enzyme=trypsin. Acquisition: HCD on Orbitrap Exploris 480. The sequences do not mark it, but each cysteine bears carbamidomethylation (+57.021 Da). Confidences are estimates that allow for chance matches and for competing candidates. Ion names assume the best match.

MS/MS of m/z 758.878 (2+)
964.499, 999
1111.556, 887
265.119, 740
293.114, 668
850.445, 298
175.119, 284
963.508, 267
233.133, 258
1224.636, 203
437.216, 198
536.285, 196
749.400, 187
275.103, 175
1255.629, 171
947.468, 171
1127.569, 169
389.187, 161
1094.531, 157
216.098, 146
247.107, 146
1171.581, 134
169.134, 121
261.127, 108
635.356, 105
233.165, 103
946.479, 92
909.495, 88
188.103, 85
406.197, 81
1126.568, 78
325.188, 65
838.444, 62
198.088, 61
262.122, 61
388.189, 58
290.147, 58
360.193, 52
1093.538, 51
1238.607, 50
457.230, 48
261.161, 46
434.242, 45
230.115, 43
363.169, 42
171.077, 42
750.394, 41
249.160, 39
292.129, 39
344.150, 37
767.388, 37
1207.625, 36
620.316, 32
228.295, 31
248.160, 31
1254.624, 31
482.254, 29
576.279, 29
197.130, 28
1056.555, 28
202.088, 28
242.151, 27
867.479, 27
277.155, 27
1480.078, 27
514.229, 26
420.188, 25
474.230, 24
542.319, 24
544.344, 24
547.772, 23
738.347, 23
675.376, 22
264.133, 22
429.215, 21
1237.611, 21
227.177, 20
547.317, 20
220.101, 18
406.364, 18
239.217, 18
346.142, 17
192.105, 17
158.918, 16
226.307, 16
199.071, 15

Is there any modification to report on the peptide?
No, nothing to report.

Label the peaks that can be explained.
1111.56,y9
265.12,a2
293.11,b2
850.45,y7
175.12,y1
1224.64,y10
437.22,y3
536.29,y4
749.40,y6
275.10,b2-H2O
947.47,y8-NH3
1094.53,y9-NH3
216.10,int. NT
635.36,y5
233.17,int. IF-CO
946.48,y8-H2O
188.10,int. NT-CO
406.20,b3
198.09,int. NT-H2O
262.12,int. FN
388.19,b3-H2O
290.15,y2
1093.54,y9-H2O
261.16,int. IF
363.17,int. FNT
249.16,int. YI-CO
1207.63,y10-NH3
277.16,int. YI
420.19,y3-NH3
474.23,y8-NH3 2+
547.77,y9-NH3 2+

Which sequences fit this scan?
EYIFNTNVVFDR (99%)
Probable second peptide in the scan: M[Oxidation]IQYPVFSTWAR (2+), giving b2 261.13, b3 389.19, y5 620.32, y6 767.39, y8 963.51, y9 1126.57, y10 1254.62